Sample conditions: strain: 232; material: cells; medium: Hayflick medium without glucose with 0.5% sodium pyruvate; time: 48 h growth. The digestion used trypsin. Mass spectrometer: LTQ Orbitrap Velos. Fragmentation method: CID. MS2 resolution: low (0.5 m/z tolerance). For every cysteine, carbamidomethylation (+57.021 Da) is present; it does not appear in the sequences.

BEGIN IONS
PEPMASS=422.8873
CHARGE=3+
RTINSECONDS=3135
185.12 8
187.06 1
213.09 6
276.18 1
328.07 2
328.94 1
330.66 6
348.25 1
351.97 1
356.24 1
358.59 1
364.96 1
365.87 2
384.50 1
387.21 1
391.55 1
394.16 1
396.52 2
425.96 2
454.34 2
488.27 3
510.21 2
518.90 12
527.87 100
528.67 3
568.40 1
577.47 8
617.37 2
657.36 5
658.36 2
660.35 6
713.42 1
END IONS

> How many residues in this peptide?
Its length is 12 residues.

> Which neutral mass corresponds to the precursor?
It is 1265.640 Da, since (m/z − 1.00728) × 3 gives that value.

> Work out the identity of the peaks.
185.12 a2, 213.09 b2, 328.07 b6²⁺, 425.96 y8²⁺, 454.34 y9²⁺, 518.90 y10-H2O²⁺, 527.87 y10²⁺, 577.47 y11²⁺

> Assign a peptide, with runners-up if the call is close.
LVFGHTFSSSGK (secure)

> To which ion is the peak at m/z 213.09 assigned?
It is b2 at m/z 213.09: the first 2 residues (LV), charge 1+.

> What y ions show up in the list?
y8, y9, y10 and y11.

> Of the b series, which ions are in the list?
b2 and b6.

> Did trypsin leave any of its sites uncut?
Count: 0.